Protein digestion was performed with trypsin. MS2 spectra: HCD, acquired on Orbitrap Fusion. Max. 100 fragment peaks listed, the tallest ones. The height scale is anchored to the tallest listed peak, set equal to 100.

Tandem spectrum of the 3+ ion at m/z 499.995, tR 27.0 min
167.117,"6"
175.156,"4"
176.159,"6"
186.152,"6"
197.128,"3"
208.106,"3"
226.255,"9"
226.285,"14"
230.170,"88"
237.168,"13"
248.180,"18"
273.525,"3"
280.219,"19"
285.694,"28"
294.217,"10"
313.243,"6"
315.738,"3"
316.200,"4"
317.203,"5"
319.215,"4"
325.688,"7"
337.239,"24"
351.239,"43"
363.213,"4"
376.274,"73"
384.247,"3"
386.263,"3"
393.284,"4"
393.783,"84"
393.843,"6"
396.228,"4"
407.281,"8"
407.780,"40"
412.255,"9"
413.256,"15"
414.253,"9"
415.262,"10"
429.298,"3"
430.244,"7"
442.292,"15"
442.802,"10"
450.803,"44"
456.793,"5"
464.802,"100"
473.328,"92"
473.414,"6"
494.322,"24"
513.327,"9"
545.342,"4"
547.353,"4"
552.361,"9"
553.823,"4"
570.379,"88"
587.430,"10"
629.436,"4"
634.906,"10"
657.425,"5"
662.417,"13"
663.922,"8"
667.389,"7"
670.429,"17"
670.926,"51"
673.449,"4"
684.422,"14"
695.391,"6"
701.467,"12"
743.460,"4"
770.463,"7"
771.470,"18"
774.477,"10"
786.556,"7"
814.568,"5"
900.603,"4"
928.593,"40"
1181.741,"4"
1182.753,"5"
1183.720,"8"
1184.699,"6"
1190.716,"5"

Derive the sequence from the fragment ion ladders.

A neutral mass of 1496.963 Da follows from the precursor at m/z 499.995 with charge 3+.

Start at 19.018 (water plus a proton) and follow the y series from the C-terminus:
y1 376.274: +357.256 = K(+229.16)
y2 473.328: +97.054 = P
y3 570.379: +97.051 = P
y4 684.422: +114.043 = N
From the final y ion to the full peptide (MH+): 813.55 = an unresolved gap

b ions: N-terminus first, starting mass one proton (1.007):
b1 587.430: +586.423 = K(+229.16) with the terminal +229.16
b2 701.467: +114.037 = N
b4 928.593: +227.126 = a gap consistent with A + R, or L/I + N, or Q + V
Remaining mass between the last b ion and MH+ - H2O: 551.37 = an unresolved gap

Joining the ladders at b 701.467 and y 684.422: 113.09 = L/I

The peptide assignment is [TMT6plex]-K[TMT6plex]NLNPPK[TMT6plex], for which the calculated mass is 1496.965 Da. Telling L from I takes more than these masses.

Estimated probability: 99%
Marked peaks: b4²⁺ at 464.802, y2 at 473.328, y3 at 570.379, whole tag at 230.170, y1 at 376.274, b2²⁺ at 351.239, b4 at 928.593, b3²⁺ at 407.780, y3²⁺ at 285.694, p-NH3³⁺ at 494.322, y4 at 684.422, y2²⁺ at 237.168, b2 at 701.467, b1 at 587.430, b1²⁺ at 294.217, b5²⁺ at 513.327, y4-NH3 at 667.389, a3 at 786.556, a4 at 900.603